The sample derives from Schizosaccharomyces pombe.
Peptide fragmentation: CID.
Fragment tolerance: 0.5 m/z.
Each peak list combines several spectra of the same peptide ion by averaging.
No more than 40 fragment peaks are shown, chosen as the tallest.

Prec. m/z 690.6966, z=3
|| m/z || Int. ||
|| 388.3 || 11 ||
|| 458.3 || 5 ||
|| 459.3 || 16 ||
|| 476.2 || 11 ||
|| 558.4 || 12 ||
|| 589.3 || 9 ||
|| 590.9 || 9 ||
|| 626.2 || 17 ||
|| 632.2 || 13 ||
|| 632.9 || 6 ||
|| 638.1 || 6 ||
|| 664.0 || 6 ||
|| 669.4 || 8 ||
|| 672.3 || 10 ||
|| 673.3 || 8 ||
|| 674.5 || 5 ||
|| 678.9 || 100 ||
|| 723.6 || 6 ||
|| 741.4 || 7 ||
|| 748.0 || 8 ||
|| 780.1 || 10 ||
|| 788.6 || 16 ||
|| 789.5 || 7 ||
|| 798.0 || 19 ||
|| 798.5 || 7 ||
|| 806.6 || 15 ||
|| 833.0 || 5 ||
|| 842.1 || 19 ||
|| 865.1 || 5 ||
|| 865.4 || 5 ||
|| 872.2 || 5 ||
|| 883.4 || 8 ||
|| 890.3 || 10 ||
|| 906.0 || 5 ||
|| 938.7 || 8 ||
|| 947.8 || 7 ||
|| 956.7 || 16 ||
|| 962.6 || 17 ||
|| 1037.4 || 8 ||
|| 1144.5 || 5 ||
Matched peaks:
- y(3), 388.3
- y(4), 459.3
- y(5), 558.4
- y(7), 788.6
- y(11)²⁺, 590.9
- y(14)²⁺, 741.4
- y(15)²⁺, 798.0
- y(18)²⁺, 956.7
- b(5), 476.2
- b(6), 589.3
- b(9), 890.3
- b(10), 1037.4
- b(16)²⁺, 806.6
- b(17)²⁺, 842.1
- b(18)²⁺, 906.0
- b(19)²⁺, 962.6
- y(6)-H2O, 669.4
- b(5)-H2O, 458.3
- b(13)-H2O²⁺, 632.9
- b(15)-H2O²⁺, 748.0
- b(17)-H2O²⁺, 833.0
- y(7) iso1, 789.5
Leading candidate: SAFGLLDSVFGSTTEVAQLK (prob. 0.99)
Theoretical neutral mass: 2069.0681 Da; Source protein: Large ribosomal subunit protein uL4B (rpl401, Q9P784); Residues the ladder does not order: S1-A2, F3-L5, D7-V9, G11-T13, T14-E15